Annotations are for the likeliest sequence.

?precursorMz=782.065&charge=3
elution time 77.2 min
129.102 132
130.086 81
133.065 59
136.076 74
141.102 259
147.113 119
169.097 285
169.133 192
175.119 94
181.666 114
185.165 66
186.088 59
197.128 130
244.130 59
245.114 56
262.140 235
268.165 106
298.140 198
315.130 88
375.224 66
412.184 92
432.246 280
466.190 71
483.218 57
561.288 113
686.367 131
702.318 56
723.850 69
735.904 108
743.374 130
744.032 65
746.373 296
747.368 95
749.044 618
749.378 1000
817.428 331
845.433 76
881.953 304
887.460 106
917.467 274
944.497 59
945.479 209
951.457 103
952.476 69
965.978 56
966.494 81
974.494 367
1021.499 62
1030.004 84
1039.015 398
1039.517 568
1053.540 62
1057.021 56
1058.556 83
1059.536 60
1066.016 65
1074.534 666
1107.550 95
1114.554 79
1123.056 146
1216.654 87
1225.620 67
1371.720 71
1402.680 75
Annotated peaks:
| m/z | ion |
|---|---|
| 147.113 | y(1) |
| 262.140 | y(2) |
| 375.224 | y(3) |
| 432.246 | y(4) |
| 561.288 | y(5) |
| 746.373 | y(7) |
| 845.433 | y(8) |
| 944.497 | y(9) |
| 1059.536 | y(10) |
| 1371.720 | y(13) |
| 686.367 | y(13)^2+ |
| 735.904 | y(14)^2+ |
| 817.428 | y(15)^2+ |
| 881.953 | y(16)^2+ |
| 917.467 | y(17)^2+ |
| 974.494 | y(18)^2+ |
| 1039.015 | y(19)^2+ |
| 1074.534 | y(20)^2+ |
| 1123.056 | y(21)^2+ |
| 749.044 | y(21)^3+ |
| 197.128 | b(2) |
| 268.165 | b(3) |
| 129.102 | y(1)-H2O |
| 130.086 | y(1)-NH3 |
| 244.130 | y(2)-H2O |
| 245.114 | y(2)-NH3 |
| 965.978 | y(18)-NH3^2+ |
| 1030.004 | y(19)-H2O^2+ |
| 1066.016 | y(20)-NH3^2+ |
| 1114.554 | y(21)-NH3^2+ |
| 169.133 | a(2) |
| 141.102 | int(PA-CO) |
| 169.097 | int(PA) |
| 186.088 | int(NA) |
| 298.140 | int(PAE) |
| 315.130 | int(AEN) |
| 412.184 | int(PAEN) |
| 483.218 | int(PAENA) |
| 136.076 | immonium Y |
| 749.378 | y(21)^3+ isotope |
| 1039.517 | y(19)^2+ isotope |
Candidates, best first:
1) VPAENAEYVGVRDVVGQEGLDK	firm, 99%
PTMs: none; Chemical formula: C101H162N28O36; Explained intensity: 81%; Cleavages seen: 18 of 21; Protein: RNA polymerase-binding transcription factor CarD (carD, P9WJG3); Taxon: Mycobacterium tuberculosis; Observed mass: 2343.173 Da

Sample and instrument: The sample was obtained from Mycobacterium tuberculosis H37Rv. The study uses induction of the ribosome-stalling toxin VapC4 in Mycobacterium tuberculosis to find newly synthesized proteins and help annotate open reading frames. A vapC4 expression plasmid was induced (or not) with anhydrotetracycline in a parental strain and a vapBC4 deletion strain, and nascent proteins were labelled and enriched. Protein digestion was performed with trypsin. Data were collected on Orbitrap Eclipse.